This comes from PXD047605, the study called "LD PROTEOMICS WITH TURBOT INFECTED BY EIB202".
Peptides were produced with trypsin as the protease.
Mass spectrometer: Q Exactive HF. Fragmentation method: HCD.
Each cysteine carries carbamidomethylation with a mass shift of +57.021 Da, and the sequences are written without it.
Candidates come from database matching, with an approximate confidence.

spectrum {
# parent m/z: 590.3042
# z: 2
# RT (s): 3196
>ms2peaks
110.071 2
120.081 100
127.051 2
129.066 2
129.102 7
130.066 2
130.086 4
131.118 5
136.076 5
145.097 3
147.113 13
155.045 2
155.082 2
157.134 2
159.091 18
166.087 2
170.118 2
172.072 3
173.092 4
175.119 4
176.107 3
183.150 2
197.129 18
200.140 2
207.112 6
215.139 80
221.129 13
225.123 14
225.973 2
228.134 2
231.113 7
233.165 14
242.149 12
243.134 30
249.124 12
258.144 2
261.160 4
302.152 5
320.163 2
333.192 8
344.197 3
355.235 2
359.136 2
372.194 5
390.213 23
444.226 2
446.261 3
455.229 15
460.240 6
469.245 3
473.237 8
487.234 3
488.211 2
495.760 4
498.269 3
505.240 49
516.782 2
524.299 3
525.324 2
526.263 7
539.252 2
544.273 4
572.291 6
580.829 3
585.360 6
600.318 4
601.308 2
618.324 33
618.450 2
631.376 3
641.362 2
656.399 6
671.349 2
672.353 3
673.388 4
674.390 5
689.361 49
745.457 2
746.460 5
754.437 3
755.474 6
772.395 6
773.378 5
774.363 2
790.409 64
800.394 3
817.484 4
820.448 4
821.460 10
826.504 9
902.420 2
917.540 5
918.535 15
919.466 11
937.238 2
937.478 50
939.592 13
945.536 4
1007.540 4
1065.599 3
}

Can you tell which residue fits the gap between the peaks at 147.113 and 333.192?
A gap of 186.079 fits tryptophan (W), residue mass 186.079.

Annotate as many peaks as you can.
120.081 [F immonium] | 129.102 [y1-H2O+] | 130.086 [y1-NH3+] | 145.097 [int(TA-CO)] | 147.113 [y1+] | 155.082 [int(TA-H2O)] | 159.091 [W immonium] | 173.092 [int(TA)] | 215.139 [a2+] | 221.129 [int(FT-CO)] | 225.123 [b2-H2O+] | 231.113 [int(FT-H2O)] | 233.165 [int(LF-CO)] | 243.134 [b2+] | 249.124 [int(FT)] | 261.160 [int(LF)] | 302.152 [int(FTA-H2O)] | 320.163 [int(FTA)] | 333.192 [y2+] | 359.136 [int(N(deam)GW)] | 372.194 [b3-H2O+] | 390.213 [y3+] | 460.240 [y8-H2O++] | 469.245 [y8++] | 473.237 [b4-H2O+] | 488.211 [y4-NH3+] | 505.240 [y4+] | 516.782 [y9-H2O++] | 544.273 [b5-H2O+] | 618.324 [y5+] | 689.361 [y6+] | 772.395 [b7-H2O+] | 773.378 [b7-NH3+] | 919.466 [y8-H2O+] | 937.478 [y8+]

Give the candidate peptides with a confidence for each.
ELFTALN(deam)GWK
Conf.: very strong

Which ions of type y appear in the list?
y1, y2, y3, y4, y5, y6 and y8.

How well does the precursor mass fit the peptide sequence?
Calc. m/z 590.3059, error -2.8 ppm.

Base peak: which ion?
The ion F immonium accounts for m/z 120.081: the immonium ion of phenylalanine.

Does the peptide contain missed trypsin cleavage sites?
There are none.